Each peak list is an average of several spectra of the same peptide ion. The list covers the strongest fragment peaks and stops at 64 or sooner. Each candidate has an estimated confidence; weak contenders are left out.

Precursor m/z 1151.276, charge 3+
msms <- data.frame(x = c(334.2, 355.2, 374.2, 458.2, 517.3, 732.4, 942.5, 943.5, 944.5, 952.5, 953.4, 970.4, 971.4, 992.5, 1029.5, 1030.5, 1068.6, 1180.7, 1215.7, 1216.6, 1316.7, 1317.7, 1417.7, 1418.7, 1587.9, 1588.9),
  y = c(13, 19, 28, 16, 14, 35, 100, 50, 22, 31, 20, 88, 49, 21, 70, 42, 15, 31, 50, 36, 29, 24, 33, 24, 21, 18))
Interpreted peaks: 517.3 (y5), 732.4 (y8), 942.5 (y10), 943.5 (y10 isotope), 952.5 (b8-H2O or b17-H2O(2+)), 970.4 (b8), 971.4 (b8 isotope), 1029.5 (y11), 1030.5 (y11 isotope), 1068.6 (b19(2+)), 1180.7 (b10), 1215.7 (y12), 1216.6 (y12 isotope), 1316.7 (y13), 1317.7 (y13 isotope), 1417.7 (y14), 1418.7 (y14 isotope), 1587.9 (y16), 1588.9 (y16 isotope)
Call: HKVESEFLPLYSTYGIGLTTWSPLASGVLTGK 0.90
Matched intensity: 85% | Bond coverage: 10 of 31 | Residues the ladder does not order: H1-L8, P9-L10, Y11-I16, G17-L18, P23-L24, A25-G27, V28-K32

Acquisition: The sample comes from Zea mays. Fragmentation was carried out by HCD. Fragments were measured at unit resolution, so match them within 0.5 m/z.